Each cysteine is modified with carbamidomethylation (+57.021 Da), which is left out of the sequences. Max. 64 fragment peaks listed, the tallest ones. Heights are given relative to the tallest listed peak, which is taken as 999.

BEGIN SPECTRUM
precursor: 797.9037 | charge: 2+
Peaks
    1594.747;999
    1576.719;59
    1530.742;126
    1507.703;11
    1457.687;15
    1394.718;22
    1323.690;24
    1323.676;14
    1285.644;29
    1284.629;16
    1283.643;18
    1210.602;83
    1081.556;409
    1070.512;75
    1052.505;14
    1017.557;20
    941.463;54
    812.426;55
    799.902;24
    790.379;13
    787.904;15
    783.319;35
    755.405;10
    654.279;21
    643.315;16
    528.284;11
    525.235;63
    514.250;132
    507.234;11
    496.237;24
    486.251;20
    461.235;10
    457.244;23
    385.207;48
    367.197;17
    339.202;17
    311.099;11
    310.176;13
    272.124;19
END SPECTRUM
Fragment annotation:
- 1081.556: y_8
- 1210.602: y_9
- 1323.690: y_10
- 1394.718: y_11
- 272.124: b_3
- 385.207: b_4
- 514.250: b_5
- 1017.557: y_8-CH4SO
- 367.197: b_4-H2O
- 496.237: b_5-H2O
Best hit: EAALEPSM(+15.99)EK(+86.04)IFK
Certainty: very weak, 35%
Alternative assignments: EAALEPSM(+15.99)EKIFK(+86.04) (very weak, 5%)
Measured neutral mass: 1593.793 Da

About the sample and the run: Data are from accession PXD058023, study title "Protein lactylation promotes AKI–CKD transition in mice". Source organism: Mus musculus. Sample conditions: material: kidney. enzyme=trypsin. Instrument used: timsTOF Pro. Where isotope peaks gave a fragment's charge, it was converted to its singly charged m/z.